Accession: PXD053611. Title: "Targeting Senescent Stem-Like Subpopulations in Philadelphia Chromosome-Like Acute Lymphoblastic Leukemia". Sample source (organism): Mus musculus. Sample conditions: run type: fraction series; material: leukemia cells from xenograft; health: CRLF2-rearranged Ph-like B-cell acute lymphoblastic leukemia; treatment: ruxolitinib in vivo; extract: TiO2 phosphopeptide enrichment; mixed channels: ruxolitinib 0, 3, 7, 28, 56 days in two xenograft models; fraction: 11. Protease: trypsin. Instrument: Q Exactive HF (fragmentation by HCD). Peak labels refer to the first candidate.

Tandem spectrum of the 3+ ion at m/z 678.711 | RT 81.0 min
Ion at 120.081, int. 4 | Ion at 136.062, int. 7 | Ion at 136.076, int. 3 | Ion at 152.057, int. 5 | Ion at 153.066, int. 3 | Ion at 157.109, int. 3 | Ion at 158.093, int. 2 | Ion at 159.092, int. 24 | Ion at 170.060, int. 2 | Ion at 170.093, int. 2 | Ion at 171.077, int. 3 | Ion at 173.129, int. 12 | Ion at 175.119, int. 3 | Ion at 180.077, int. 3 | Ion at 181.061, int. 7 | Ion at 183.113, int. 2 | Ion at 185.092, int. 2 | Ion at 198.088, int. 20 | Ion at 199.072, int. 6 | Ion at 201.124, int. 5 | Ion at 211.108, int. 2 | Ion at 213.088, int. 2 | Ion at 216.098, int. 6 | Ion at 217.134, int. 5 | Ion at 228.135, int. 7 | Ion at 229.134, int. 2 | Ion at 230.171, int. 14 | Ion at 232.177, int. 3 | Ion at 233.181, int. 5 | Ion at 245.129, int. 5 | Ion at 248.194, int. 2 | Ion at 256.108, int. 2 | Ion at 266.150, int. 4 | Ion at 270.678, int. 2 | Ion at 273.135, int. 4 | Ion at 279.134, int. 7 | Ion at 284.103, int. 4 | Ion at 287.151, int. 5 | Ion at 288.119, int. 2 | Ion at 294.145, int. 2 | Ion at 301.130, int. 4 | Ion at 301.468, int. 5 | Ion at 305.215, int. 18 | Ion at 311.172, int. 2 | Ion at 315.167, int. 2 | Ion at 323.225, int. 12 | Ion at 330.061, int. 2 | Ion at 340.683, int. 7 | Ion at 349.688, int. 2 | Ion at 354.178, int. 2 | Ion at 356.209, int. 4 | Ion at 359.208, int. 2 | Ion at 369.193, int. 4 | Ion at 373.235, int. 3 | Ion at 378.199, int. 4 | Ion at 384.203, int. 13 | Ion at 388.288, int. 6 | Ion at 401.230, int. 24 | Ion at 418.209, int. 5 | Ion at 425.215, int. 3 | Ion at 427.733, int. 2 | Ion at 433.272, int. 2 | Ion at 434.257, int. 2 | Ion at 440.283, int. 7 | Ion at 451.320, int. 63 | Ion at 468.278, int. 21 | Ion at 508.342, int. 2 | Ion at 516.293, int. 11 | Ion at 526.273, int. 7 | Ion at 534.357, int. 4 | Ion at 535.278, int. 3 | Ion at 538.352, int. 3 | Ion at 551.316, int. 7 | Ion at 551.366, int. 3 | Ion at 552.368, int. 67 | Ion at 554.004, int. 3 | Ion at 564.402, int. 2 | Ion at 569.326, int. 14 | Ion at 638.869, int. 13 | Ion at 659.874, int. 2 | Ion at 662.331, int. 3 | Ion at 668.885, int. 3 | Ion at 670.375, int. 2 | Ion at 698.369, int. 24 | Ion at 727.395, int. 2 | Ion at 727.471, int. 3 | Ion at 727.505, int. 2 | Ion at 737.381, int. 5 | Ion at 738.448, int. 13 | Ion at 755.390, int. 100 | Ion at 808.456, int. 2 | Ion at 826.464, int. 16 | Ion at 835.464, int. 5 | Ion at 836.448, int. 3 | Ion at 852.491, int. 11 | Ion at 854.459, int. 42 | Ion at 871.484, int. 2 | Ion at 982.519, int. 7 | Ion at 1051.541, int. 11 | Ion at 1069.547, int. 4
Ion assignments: {"immonium Y": 136.076, "immonium W": 159.092, "int SL-CO": 173.129, "int SL-H2O": 183.113, "int QS-H2O": 198.088, "int SL": 201.124, "int QS": 216.098, "int VQ": 228.135, "int NW-CO": 273.135, "int TEG": 288.119, "int NW": 301.130, "tag ion": 305.215, "int VQS": 315.167, "a1": 440.283, "y1": 451.320, "b1": 468.278, "y2-H2O": 534.357, "b2-H2O": 551.316, "y2": 552.368, "b2": 569.326, "y9-H2O 2+": 659.874, "y9 2+": 668.885, "a3": 670.375, "b3": 698.369, "a4": 727.395, "b4-H2O": 737.381, "y3": 738.448, "b4": 755.390, "a5": 826.464, "y4-NH3": 835.464, "b5-H2O": 836.448, "y4": 852.491, "b5": 854.459, "b6": 982.519, "b7-H2O": 1051.541, "b7": 1069.547}
Possible peptides:
  [TMTpro]-YTEGVQSLNWTK[TMTpro], 99%
PTMs: a TMTpro tag on the N-terminus and a TMTpro tag on K12; Chemical formula: C80[13C]14H146N18[15N]4O27; Theoretical neutral mass: 2033.1079 Da; Explained intensity: 66%; Backbone bonds with an ion: 11 of 11; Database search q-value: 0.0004; Order not shown by the fragments: none